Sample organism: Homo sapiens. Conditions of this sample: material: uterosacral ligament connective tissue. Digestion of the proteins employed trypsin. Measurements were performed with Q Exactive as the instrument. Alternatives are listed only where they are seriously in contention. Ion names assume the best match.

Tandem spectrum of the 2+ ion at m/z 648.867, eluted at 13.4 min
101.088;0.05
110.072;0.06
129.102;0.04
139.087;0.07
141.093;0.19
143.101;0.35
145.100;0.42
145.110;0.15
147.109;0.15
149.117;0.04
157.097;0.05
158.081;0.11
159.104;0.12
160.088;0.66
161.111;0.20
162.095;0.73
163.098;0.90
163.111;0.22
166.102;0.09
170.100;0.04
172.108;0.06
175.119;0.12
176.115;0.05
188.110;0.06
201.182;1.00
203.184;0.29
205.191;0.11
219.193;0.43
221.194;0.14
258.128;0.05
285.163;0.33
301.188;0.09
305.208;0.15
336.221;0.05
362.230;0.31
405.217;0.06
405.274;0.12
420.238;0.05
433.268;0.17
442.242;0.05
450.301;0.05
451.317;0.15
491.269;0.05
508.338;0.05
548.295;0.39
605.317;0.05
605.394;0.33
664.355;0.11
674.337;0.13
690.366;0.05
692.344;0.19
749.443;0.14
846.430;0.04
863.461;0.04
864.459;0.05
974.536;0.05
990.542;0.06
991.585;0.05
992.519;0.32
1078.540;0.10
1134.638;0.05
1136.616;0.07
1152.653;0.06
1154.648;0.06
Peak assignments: 451.317 -> y1 | 508.338 -> y2 | 605.394 -> y3 | 749.443 -> y5 | 864.459 -> y6 | 362.230 -> b1 | 433.268 -> b2 | 548.295 -> b3 | 605.317 -> b4 | 692.344 -> b5 | 846.430 -> b7 | 674.337 -> b5-H2O | 405.274 -> a2 | 664.355 -> a5 | 305.208 -> whole tag
Top candidate: [iTRAQ8plex]-GADGSPGK[iTRAQ8plex]
Probability: 0.99
Mods: an iTRAQ 8-plex tag on the N-terminus and an iTRAQ 8-plex tag on K8; Chemical formula: C41[13C]14H93N15[15N]2O18; Share of listed intensity explained: 22%; Cleavages seen: 7 of 7; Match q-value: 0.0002; Protein: Collagen alpha-1(I) chain (COL1A1, P02452); Position in protein: 752-759; Species: Homo sapiens; Neutral mass: 1295.719 Da; Residues whose order the peaks leave open: none